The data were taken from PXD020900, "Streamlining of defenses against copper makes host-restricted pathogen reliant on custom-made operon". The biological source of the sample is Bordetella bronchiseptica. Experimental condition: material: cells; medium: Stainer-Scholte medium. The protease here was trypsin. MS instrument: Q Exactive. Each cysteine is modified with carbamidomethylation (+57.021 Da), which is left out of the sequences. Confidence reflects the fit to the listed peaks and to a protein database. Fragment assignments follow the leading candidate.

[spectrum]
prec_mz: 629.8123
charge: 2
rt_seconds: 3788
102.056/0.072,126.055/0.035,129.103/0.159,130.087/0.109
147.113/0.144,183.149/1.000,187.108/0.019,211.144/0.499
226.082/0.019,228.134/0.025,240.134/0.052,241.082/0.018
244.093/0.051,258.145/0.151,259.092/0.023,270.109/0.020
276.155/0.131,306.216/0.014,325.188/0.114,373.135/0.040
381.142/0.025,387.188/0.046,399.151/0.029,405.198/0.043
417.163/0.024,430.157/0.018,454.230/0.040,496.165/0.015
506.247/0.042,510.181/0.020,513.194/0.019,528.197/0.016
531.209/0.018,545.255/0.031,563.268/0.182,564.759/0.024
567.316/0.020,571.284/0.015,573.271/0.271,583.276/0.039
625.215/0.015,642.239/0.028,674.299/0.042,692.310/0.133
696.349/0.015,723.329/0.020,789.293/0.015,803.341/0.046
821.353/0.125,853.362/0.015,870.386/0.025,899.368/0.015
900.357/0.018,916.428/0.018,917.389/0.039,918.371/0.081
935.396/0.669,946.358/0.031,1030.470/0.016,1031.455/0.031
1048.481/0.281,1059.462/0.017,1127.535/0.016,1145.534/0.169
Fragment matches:
- y1, 147.113
- y2, 276.155
- y3, 405.198
- y4, 506.247
- y5, 563.268
- y6, 692.310
- y7, 821.353
- y8, 935.396
- y9, 1048.481
- y10, 1145.534
- y10^2, 573.271
- b2, 211.144
- b5, 567.316
- y1-18, 129.103
- y1-17, 130.087
- y2-18, 258.145
- y3-18, 387.188
- y5-18, 545.255
- y6-18, 674.299
- y7-18, 803.341
- y8-18, 917.389
- y8-17, 918.371
- y9-18, 1030.470
- y9-17, 1031.455
- y10-17^2, 564.759
- b3-18, 306.216
- a2, 183.149
- internal NE-18, 226.082
- internal IN, 228.134
- internal EE-18, 241.082
- internal NE, 244.093
- internal EE, 259.092
- internal PIN, 325.188
- internal NEE, 373.135
- internal EEGT, 417.163
- internal NEEG, 430.157
- internal PINE, 454.230
- internal PINEE, 583.276
- Imm-E, 102.056
Candidate: IPINEEGTEEK
Assignment confidence: 99%
Alternatives: none
Precursor mass error: +0.9 ppm; Share of listed intensity explained: 90%; Cleavages seen: 10 of 10; Order not fixed by the main ion series: none